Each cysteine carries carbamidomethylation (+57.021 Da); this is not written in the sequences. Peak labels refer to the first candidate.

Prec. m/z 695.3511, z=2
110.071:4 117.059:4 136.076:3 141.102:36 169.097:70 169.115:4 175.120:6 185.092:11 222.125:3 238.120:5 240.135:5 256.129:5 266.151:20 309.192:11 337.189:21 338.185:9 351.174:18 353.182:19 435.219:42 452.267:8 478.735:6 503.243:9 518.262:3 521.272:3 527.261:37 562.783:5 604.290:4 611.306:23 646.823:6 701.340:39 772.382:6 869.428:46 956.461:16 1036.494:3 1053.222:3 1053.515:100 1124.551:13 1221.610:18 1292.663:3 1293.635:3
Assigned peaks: 175.120 y1, 503.243 y4, 604.290 y5, 701.340 y6, 772.382 y7, 869.428 y8, 435.219 y8(2+), 956.461 y9, 478.735 y9(2+), 1053.515 y10, 527.261 y10(2+), 1124.551 y11, 562.783 y11(2+), 1221.610 y12, 611.306 y12(2+), 1292.663 y13, 646.823 y13(2+), 169.097 b2, 266.151 b3, 337.189 b4, 521.272 b6, 1036.494 y10-17, 518.262 y10-18(2+), 141.102 a2, 309.192 a4, 185.092 internal-PS, 238.120 internal-APS-18, 240.135 internal-APA, 256.129 internal-APS, 353.182 internal-PAPS
First choice: PAPAPSPAPTPACR
ID confidence: confident
Mods: only the fixed ones
Theoretical neutral mass: 1388.6871 Da
Explained intensity: 91%
Bonds covered: 11 of 13
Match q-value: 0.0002
Organism: Homo sapiens
Stretches of unproven order: P11-C13

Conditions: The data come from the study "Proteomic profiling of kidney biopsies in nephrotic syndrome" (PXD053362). Sample species: Homo sapiens. Sample conditions: material: laser-microdissected kidney biopsy tissue (FFPE); clinical group: idiopathic nephrotic syndrome. Digested with trypsin. Spectra were recorded on Orbitrap Exploris 480 using HCD fragmentation.